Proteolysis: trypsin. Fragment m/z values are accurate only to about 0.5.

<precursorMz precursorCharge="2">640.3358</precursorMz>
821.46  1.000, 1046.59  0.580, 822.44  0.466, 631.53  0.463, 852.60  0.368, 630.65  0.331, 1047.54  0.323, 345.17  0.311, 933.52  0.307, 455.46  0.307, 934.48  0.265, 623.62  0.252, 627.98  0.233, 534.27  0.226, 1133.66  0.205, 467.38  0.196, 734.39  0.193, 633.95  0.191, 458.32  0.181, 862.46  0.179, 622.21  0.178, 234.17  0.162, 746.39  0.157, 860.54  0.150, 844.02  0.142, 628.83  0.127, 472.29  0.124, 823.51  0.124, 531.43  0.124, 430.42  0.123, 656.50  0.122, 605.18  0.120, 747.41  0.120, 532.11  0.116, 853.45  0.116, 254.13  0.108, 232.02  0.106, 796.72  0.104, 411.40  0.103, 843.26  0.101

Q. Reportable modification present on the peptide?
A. Modifications to report: none.

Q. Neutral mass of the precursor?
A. 1278.657 Da. Working: subtract the proton mass 1.00728 from the m/z, then multiply by 2.

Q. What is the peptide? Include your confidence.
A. VRYDAEQALSK [firm]

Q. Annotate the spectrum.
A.
m/z 234.17: y2+
m/z 746.39: y7+
m/z 534.27: b4+
m/z 734.39: b6+
m/z 862.46: b7+
m/z 933.52: b8+
m/z 467.38: b8++
m/z 1046.59: b9+
m/z 1133.66: b10+
m/z 631.53: parent-H2O++
m/z 1047.54: b9+ isotope

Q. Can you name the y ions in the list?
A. y2 and y7.

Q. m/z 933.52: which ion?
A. The ion at m/z 933.52 is b8+, corresponding to the first 8 residues (VRYDAEQA), charge 1+.

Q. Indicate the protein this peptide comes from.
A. Surfeit locus 2 (CHLRE_04g222950v5, A0A2K3DUD4), residues 56 to 66.